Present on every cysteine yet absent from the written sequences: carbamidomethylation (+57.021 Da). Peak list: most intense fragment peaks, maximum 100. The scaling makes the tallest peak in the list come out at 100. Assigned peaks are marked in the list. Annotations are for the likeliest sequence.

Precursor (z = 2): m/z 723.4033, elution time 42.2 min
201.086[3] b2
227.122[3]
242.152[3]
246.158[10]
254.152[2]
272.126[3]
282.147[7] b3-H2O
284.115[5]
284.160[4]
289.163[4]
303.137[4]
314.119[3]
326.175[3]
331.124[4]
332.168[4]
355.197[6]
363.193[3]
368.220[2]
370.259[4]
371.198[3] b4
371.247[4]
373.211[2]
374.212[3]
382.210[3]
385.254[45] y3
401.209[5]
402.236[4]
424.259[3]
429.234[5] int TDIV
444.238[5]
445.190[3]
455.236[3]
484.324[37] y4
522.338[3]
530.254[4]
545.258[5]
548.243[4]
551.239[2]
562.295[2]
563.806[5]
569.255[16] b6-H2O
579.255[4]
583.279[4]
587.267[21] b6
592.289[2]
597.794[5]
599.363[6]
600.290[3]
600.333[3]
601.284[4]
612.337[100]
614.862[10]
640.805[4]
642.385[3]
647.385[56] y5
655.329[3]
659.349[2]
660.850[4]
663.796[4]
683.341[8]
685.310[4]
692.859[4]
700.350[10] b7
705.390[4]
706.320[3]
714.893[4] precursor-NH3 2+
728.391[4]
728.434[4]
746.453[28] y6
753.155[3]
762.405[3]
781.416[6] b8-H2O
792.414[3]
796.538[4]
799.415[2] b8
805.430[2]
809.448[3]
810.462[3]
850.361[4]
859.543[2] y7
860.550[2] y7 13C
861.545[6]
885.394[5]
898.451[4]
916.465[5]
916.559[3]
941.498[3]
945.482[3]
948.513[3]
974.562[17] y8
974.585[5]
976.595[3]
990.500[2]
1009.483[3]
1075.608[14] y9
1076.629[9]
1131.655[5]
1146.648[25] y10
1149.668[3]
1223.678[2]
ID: EAVATDIVYVPLR
Confidence: 99%
Runners-up: n/a
Calculated monoisotopic mass: 1444.7926 Da
Precursor mass error: -0.4 ppm
Intensity explained: 43%
Bonds covered: 9 of 12
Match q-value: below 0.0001
Measured neutral mass: 1444.792 Da
Residues the ladder does not order: E1-A2, P11-R13

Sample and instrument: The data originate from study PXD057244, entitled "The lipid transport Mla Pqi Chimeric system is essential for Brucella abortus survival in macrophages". In terms of species, the sample is from Brucella abortus. The study characterises Mpc, a lipid transport complex with homology to the Mla and Pqi systems, in Brucella abortus, looking at its roles in envelope stress tolerance, macrophage survival and outer membrane vesicle lipid composition. This proteomics dataset is a Strep-tag pull-down of MpcA from a strain carrying chromosomal MpcA-StrepTag, used to identify its interaction partners. Sample conditions: material: cell lysate; extract: Strep-tag affinity pull-down of MpcA (MagStrep XT beads). The enzyme used for digestion was trypsin. Instrument: timsTOF Pro.